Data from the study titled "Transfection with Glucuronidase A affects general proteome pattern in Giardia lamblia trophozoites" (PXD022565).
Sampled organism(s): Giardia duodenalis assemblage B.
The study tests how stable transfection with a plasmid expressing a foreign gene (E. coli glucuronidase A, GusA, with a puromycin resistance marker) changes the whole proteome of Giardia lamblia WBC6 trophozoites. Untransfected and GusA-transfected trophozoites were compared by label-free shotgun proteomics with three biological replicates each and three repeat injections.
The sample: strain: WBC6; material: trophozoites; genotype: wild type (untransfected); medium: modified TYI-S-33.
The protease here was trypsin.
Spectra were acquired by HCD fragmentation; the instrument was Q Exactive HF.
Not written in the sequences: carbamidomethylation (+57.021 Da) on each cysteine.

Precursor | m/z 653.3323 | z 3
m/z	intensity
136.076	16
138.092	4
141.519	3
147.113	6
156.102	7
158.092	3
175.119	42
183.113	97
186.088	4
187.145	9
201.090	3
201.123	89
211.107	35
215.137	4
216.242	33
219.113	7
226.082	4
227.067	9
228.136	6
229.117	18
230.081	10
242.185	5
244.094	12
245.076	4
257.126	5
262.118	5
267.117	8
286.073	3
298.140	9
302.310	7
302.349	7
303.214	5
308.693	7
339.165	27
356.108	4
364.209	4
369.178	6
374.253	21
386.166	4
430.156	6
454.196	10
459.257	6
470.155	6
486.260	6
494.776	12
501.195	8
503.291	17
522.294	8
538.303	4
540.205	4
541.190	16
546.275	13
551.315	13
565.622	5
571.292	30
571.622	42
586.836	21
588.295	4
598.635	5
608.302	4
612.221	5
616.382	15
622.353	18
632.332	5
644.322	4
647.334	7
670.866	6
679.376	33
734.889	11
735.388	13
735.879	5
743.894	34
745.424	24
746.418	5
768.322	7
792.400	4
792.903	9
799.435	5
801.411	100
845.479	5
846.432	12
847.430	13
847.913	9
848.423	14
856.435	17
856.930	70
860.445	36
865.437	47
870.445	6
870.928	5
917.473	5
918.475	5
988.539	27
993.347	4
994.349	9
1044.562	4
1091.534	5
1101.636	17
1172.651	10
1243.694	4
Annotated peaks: 175.12 = y1 +R | 303.21 = y2 +K | 374.25 = y3 +A | 503.29 = y4 +E | 616.38 = y5 +L | 308.69 = y5(2+) | 745.42 = y6 +E | 860.45 = y7 +D | 988.54 = y8 +K | 494.78 = y8(2+) | 1101.64 = y9 +L | 551.32 = y9(2+) | 1172.65 = y10 +A | 586.84 = y10(2+) | 1243.69 = y11 +A | 622.35 = y11(2+) | 679.38 = y12(2+) +N | 743.89 = y13(2+) +E | 801.41 = y14(2+) +D | 865.44 = y15(2+) +Q | 229.12 = b2 +EV | 158.09 = y1-NH3 | 486.26 = y4-NH3 | 364.21 = y6-H2O(2+) | 670.87 = y12-NH3(2+) | 734.89 = y13-H2O(2+) | 735.39 = y13-NH3(2+) | 792.40 = y14-H2O(2+) | 792.90 = y14-NH3(2+) | 856.44 = y15-H2O(2+) | 856.93 = y15-NH3(2+) | 211.11 = b2-H2O | 339.17 = b3-H2O | 454.20 = b4-H2O | 768.32 = b7-H2O | 201.12 = a2 | 647.33 = precursor-H2O(3+) | 186.09 = internal-NA | 227.07 = internal-DE-H2O | 228.14 = internal-VQ | 242.19 = internal-LK | 244.09 = internal-QD | 245.08 = internal-DE | 257.13 = internal-NAA | 386.17 = internal-ENAA | 430.16 = internal-DENA
Assignment: EVQDENAALKDELEAKR
Confidence in the match: near certain, 99%
Precursor mass error: -0.1 ppm | Intensity explained: 63% | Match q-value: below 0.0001 | Precursor neutral mass: 1956.975 Da | Order not shown by the fragments: E1-V2